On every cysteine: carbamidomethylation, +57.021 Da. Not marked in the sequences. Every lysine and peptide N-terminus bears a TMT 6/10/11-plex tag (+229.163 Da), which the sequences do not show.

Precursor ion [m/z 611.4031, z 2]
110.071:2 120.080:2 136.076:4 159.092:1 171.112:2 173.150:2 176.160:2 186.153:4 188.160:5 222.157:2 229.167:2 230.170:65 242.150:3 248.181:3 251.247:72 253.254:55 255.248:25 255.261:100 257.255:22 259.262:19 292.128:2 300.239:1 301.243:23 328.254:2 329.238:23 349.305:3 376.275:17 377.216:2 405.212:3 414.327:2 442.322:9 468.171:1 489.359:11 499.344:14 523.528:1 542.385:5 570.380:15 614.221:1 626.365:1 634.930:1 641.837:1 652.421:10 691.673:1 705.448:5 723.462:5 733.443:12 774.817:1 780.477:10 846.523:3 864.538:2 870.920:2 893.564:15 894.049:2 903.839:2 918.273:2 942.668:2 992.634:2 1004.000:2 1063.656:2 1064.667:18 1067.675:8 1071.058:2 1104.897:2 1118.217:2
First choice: VLGAYIK (prob. 0.98)
Mods: only the fixed ones | Monoisotopic mass: 1220.7898 Da | Precursor error: +1.5 ppm | Backbone bonds with an ion: 6 of 6 | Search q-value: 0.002 | Residues whose order the peaks leave open: none
Peak labels: 230.170 [whole tag], 329.238 [b1], 301.243 [a1], 376.275 [y1], 570.380 [b4], 893.564 [y6], 499.344 [b3], 733.443 [b5], 489.359 [y2], 780.477 [y5], 652.421 [y3], 442.322 [b2], 542.385 [a4], 705.448 [y4-H2O], 723.462 [y4], 136.076 [Y immonium], 242.150 [LGA internal], 405.212 [LGAY internal], 846.523 [b6], 292.128 [GAY internal], 414.327 [a2]

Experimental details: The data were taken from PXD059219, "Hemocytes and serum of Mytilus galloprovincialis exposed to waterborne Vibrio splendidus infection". Source organism: Mytilus galloprovincialis. Digestion: trypsin. For these measurements the instrument was LTQ Orbitrap Elite.